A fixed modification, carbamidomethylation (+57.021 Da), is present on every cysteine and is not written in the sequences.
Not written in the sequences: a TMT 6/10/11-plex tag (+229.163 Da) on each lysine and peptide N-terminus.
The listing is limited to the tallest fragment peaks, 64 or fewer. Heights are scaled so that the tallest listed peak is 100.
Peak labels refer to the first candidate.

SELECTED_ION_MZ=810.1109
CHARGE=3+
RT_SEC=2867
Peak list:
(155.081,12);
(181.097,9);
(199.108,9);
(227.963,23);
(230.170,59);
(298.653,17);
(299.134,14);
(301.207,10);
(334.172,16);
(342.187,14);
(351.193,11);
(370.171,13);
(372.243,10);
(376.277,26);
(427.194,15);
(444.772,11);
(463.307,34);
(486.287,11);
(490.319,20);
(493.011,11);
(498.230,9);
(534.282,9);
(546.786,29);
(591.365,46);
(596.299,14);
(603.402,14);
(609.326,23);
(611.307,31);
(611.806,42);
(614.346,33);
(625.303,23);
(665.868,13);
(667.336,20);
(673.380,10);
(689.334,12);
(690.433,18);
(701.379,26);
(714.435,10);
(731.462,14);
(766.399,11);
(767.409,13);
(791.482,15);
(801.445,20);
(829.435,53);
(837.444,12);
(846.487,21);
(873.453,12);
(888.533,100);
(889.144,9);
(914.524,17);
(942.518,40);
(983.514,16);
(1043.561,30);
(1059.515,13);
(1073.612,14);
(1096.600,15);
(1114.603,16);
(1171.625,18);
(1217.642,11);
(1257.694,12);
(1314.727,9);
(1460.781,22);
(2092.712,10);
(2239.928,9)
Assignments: y1 at 376.277 | y2 at 463.307 | y3 at 591.365 | y4 at 690.433 | y5 at 791.482 | y6 at 888.533 | y6++ at 444.772 | y8 at 1073.612 | y10 at 1257.694 | y11 at 1314.727 | b1 at 301.207 | b2 at 372.243 | b3 at 486.287 | b4 at 614.346 | b5 at 701.379 | b6 at 829.435 | b7 at 942.518 | b8 at 1043.561 | b9 at 1114.603 | b10 at 1171.625 | b9-H2O at 1096.600 | a5 at 673.380 | a6 at 801.445 | a7 at 914.524 | internal GP at 155.081 | internal PT-H2O at 181.097 | internal PT at 199.108 | internal PSN at 299.134 | internal PSNA at 370.171 | intact tag at 230.170
Proposed peptide: AANQSQITAGPSNAPTVQSK
Match probability: 0.99
Modified residues: only the fixed ones | Chemical formula: C97[13C]8H176N28[15N]2O35 | Theoretical neutral mass: 2427.3123 Da | Backbone bonds with an ion: 17 of 19 | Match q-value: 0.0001 | Protein's organism: Drosophila melanogaster

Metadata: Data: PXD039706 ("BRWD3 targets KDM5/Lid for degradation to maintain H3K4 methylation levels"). Sample organism: Drosophila melanogaster. The sample: material: embryos; time: 18-24 h after egg laying; extract: anti-HA immunoprecipitation; mixed conditions: BRWD3-HA IP and Oregon-R control IP, 3 replicates each. The digestion used trypsin. Data were collected with HCD fragmentation on Orbitrap Fusion.